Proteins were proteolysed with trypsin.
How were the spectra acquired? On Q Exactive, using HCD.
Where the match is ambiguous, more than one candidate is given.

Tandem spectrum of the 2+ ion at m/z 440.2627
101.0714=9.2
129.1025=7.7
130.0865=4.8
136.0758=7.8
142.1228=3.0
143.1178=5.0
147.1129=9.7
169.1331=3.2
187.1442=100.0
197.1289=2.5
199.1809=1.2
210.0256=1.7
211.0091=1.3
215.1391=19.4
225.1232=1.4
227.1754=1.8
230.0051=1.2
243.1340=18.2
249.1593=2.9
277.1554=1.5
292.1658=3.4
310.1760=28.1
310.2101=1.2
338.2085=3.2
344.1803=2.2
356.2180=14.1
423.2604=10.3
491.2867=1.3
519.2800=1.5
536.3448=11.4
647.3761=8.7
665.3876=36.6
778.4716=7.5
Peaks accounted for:
m/z 147.1129: y1
m/z 310.1760: y2
m/z 423.2604: y3
m/z 536.3448: y4
m/z 665.3876: y5
m/z 778.4716: y6
m/z 215.1391: b2
m/z 344.1803: b3
m/z 129.1025: y1-H2O
m/z 130.0865: y1-NH3
m/z 292.1658: y2-H2O
m/z 647.3761: y5-H2O
m/z 197.1289: b2-H2O
m/z 187.1442: a2
m/z 199.1809: LL-CO internal
m/z 225.1232: LE-H2O internal
m/z 227.1754: LL internal
m/z 243.1340: LE internal
m/z 249.1593: LY-CO internal
m/z 277.1554: LY internal
m/z 338.2085: LEL-H2O internal
m/z 356.2180: LEL internal
m/z 519.2800: ELLY internal
m/z 136.0758: immonium Y
Putative peptide: TLELLYK
Certainty: secure
Modifications: none
Calculated monoisotopic mass: 878.5113 Da
Cleavages seen: 6 of 6
Neutral mass: 878.511 Da